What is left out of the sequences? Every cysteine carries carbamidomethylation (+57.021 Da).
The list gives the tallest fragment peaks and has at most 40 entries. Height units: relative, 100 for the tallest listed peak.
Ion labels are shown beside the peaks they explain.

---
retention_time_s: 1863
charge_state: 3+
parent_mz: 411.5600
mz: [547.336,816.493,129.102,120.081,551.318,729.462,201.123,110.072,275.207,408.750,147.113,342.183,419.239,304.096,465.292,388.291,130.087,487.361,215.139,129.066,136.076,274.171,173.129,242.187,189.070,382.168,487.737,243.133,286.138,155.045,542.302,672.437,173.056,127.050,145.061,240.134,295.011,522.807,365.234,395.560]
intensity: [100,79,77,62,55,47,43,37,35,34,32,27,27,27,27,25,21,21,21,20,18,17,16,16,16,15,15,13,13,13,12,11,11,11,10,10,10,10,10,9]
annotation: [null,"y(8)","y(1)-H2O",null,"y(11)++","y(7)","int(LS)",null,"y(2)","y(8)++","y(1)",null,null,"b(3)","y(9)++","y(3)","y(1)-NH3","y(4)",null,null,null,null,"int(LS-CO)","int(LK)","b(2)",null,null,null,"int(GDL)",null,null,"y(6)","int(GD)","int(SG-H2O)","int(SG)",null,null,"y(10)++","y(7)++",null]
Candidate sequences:
#1 MGDLSGGQVLKK [99%]
Protein: Heme oxygenase 2 (HMOX2, P30519)
Residues: 158-169
Organism: Homo sapiens
Order not shown by the fragments: G7-Q8

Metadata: Sample organism: Homo sapiens. How were the ions fragmented? By HCD.